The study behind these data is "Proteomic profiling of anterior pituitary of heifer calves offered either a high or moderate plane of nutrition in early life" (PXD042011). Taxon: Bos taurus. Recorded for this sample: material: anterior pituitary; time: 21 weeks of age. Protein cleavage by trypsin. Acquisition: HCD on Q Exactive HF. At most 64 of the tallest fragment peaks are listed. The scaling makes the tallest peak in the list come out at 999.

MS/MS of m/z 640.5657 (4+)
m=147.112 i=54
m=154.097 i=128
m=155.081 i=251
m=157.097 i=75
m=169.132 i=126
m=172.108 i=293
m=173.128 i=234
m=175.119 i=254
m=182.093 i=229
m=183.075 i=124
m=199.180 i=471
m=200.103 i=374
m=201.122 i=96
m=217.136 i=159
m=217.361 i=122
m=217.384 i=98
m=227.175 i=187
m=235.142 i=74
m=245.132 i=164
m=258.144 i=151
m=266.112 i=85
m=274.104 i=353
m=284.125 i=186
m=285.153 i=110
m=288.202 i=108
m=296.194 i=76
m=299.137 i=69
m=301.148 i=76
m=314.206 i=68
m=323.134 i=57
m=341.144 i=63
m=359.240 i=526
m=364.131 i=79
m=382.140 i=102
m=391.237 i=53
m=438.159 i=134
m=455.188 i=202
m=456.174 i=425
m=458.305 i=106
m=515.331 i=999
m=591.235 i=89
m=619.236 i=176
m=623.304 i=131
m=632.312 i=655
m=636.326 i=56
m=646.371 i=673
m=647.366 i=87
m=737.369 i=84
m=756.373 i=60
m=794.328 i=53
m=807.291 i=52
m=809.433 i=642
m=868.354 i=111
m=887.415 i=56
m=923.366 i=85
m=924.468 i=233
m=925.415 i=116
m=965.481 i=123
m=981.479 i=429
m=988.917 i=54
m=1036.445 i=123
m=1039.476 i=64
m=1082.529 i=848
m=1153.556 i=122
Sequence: LLSLGVQLAEDDGHSHMTQGHSAR
How sure: high, 90%
PTMs: none | Precursor error: +1.6 ppm | Matched intensity: 10% | Cleavages seen: 6 of 23 | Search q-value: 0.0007 | Protein match: Paternally-expressed gene 3 protein (PEG3, Q6H236) | Position in protein: 251-274
Fragment matches: y1 175.12, a2 199.18, b2 227.18, b3-H2O 296.19, b3 314.21, y7 756.37, y16++ 868.35, y8 887.42
Apparently also in the isolation window: QATGDYMGVALR (2+), giving b2 200.10, y2 288.20, b3 301.15, y3 359.24, y4 458.31, y5 515.33, y6 646.37, y7 809.43, y9 981.48, y10 1082.53